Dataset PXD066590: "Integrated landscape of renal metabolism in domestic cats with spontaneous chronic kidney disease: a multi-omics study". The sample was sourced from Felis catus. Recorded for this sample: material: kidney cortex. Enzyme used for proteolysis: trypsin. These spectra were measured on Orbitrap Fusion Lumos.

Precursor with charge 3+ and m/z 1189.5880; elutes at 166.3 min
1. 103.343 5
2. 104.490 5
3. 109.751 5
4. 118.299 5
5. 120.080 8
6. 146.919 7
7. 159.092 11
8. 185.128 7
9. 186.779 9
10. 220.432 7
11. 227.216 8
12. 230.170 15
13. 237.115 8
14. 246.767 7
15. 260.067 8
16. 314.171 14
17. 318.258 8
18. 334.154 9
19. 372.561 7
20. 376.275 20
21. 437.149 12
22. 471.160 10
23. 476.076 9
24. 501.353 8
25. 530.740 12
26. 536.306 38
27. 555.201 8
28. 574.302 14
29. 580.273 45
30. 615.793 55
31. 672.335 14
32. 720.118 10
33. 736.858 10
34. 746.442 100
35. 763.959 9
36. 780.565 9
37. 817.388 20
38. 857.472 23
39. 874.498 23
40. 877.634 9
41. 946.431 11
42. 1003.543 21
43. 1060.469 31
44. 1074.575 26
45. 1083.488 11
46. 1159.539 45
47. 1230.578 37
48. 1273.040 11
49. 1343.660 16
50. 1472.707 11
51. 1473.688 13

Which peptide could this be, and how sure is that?
  (tmt)-TQDQDENVALEAC(cam)EFWLTLAEQPIC(cam)K(tmt) (prob. 99%)

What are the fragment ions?
120.080 = F immonium, 159.092 = W immonium, 185.128 = int(AL), 230.170 = whole tag, 314.171 = int(ALE), 334.154 = int(FW), 376.275 = y1+, 437.149 = int(C(cam)EF), 536.306 = y2+, 574.302 = b3+, 746.442 = y4+, 817.388 = b5+, 857.472 = y5-NH3+, 874.498 = y5+, 946.431 = b6+, 1003.543 = y6+, 1060.469 = b7+, 1074.575 = y7+, 1159.539 = b8+, 1230.578 = b9+, 1343.660 = b10+, 1472.707 = b11+

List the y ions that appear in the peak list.
y1, y2, y4, y5, y6 and y7.

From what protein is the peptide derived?
Importin N-terminal domain-containing protein (TNPO1, A0ABI7YDY2), residues 273 to 298.

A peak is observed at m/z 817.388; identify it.
The m/z 817.388 peak is b5+, meaning the first 5 residues (TQDQD), charge 1+.